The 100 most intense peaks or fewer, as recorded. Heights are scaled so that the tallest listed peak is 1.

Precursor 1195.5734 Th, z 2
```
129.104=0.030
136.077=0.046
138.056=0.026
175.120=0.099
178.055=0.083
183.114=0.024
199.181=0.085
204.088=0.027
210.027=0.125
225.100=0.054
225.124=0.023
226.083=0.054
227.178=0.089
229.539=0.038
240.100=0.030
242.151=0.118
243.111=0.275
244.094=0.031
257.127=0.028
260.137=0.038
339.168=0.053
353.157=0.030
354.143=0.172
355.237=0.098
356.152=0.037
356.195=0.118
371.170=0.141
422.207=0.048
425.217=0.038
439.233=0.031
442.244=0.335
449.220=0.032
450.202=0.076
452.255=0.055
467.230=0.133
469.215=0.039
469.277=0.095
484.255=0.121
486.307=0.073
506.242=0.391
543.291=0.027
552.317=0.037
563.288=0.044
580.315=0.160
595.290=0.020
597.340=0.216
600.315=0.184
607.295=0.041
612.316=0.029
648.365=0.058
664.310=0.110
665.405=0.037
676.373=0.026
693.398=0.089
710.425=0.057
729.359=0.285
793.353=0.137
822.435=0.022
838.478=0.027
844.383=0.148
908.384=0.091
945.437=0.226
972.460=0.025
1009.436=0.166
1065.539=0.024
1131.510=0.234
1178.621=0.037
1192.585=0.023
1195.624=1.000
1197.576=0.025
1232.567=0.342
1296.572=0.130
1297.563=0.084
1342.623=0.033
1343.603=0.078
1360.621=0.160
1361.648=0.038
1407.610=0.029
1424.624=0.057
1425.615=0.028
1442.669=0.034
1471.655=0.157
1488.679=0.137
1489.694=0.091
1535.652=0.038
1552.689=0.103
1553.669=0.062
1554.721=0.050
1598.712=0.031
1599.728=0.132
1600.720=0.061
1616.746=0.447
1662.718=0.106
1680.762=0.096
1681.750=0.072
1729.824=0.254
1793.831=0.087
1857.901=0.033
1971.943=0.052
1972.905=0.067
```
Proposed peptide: LLQNQIQQQTWTDEGTPSM(ox)R (almost certain, 99%)
Elemental formula: C100H160N30O36S; Explained intensity: 59%; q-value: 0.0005; Protein match: Leucyl-cystinyl aminopeptidase (LNPEP, Q9UIQ6); Precursor neutral mass: 2389.132 Da
Peak assignments: [(175.120, "y1"), (506.242, "y4"), (607.295, "y5"), (664.310, "y6"), (793.353, "y7"), (908.384, "y8"), (1009.436, "y9"), (1296.572, "y11"), (1424.624, "y12"), (1552.689, "y13"), (1680.762, "y14"), (1793.831, "y15"), (227.178, "b2"), (355.237, "b3"), (469.277, "b4"), (597.340, "b5"), (710.425, "b6"), (838.478, "b7"), (442.244, "y4-CH4SO"), (543.291, "y5-CH4SO"), (600.315, "y6-CH4SO"), (729.359, "y7-CH4SO"), (844.383, "y8-CH4SO"), (945.437, "y9-CH4SO"), (1131.510, "y10-CH4SO"), (1232.567, "y11-CH4SO"), (1360.621, "y12-CH4SO"), (1407.610, "y12-NH3"), (1488.679, "y13-CH4SO"), (1535.652, "y13-NH3"), (1616.746, "y14-CH4SO"), (1662.718, "y14-H2O"), (1729.824, "y15-CH4SO"), (1971.943, "y17-CH4SO"), (452.255, "b4-NH3"), (580.315, "b5-NH3"), (693.398, "b6-NH3"), (1178.621, "b10-NH3"), (199.181, "a2"), (356.195, "internal-LQN"), (371.170, "internal-QNQ"), (484.255, "internal-LQNQ"), (1425.615, "y12 13C"), (1489.694, "y13-CH4SO 13C")]

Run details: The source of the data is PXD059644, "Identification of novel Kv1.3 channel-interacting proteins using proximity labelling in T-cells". This sample is of Homo sapiens origin. Digestion enzyme: trypsin. Which instrument? Q Exactive. The software merged each recognised isotope cluster into one peak at charge 1.